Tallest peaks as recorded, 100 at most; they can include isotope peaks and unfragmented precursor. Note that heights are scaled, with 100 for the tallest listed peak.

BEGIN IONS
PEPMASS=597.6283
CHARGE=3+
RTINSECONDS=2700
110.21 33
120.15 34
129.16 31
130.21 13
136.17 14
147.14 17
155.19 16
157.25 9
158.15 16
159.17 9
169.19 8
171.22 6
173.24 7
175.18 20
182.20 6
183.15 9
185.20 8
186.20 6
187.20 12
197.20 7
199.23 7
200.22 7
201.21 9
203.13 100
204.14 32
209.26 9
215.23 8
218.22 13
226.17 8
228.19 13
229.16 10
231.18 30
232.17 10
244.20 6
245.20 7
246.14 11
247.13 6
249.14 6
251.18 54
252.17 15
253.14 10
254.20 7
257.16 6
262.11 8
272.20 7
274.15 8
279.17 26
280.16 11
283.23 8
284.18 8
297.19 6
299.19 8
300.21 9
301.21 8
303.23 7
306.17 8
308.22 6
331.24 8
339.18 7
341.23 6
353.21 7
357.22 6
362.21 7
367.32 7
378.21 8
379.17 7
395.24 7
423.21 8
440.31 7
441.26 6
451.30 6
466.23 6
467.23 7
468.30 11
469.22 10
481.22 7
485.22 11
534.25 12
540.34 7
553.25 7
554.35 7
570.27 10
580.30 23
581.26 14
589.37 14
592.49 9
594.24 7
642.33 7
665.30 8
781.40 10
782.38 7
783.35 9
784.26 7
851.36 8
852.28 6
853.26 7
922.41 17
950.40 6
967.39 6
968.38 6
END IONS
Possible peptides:
* FMVMVSSNNGQQHIAK: near certain, 99%
PTMs: none
Chemical formula: C76H123N23O23S2
Precursor mass error: +1.5 ppm
Annotated peaks:
110.21	imm(H)
120.15	imm(F)
129.16	y1-H2O
147.14	y1
200.22	y2-H2O
201.21	y2-NH3
218.22	y2
251.18	a2
279.17	b2
331.24	y3
378.21	b3
468.30	y4
534.25	b10²⁺
589.37	b11-H2O²⁺
592.49	y11²⁺
781.40	y7

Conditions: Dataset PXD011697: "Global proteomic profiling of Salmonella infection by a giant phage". Material from Salmonella phage SPN3US was analysed. The sample: material: cells; medium: M9CA medium with glucose. The peptides come from proteins digested with trypsin. Data were collected on Orbitrap Fusion Lumos. The fragment scans are low resolution (about ±0.5 m/z).